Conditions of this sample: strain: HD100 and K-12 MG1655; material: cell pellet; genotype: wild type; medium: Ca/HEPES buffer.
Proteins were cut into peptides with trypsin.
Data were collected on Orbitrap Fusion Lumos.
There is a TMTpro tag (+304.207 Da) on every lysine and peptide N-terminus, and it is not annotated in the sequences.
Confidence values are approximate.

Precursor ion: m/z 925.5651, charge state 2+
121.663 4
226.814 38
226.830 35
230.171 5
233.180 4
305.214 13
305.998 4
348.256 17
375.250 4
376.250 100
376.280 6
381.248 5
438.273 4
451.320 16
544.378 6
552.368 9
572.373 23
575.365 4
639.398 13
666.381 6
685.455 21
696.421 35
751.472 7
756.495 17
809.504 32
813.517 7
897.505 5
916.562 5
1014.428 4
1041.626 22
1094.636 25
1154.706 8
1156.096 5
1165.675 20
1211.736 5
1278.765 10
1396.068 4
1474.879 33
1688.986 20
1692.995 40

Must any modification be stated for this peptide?
None to report.

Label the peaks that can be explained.
451.320 y1 +K, 552.368 y2 +T, 639.398 y3 +S, 696.421 y4 +G, 809.504 y5 +I, 1094.636 y8 +GLD, 1165.675 y9 +A, 1278.765 y10 +L, 1474.879 y12 +PV, 376.250 b1 +A, 572.373 b3 +PV, 685.455 b4 +L, 756.495 b5 +A, 813.517 b6 +G, 1041.626 b8 +LD, 1154.706 b9 +I, 1211.736 b10 +G, 348.256 a1, 544.378 a3, 916.562 p-H2O²⁺, 381.248 int PVLA, 438.273 int PVLAG, 305.214 tag ion

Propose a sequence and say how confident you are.
APVLAGLDIGSTK
Conf.: high, 99%

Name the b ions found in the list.
b1, b3, b4, b5, b6, b8, b9 and b10.

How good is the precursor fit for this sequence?
Compared with the calculated m/z (925.5658), the error amounts to -0.7 ppm.

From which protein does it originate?
Cell division protein FtsA (ftsA, Q6MIG8), residues 8 to 20.

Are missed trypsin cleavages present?
There are none.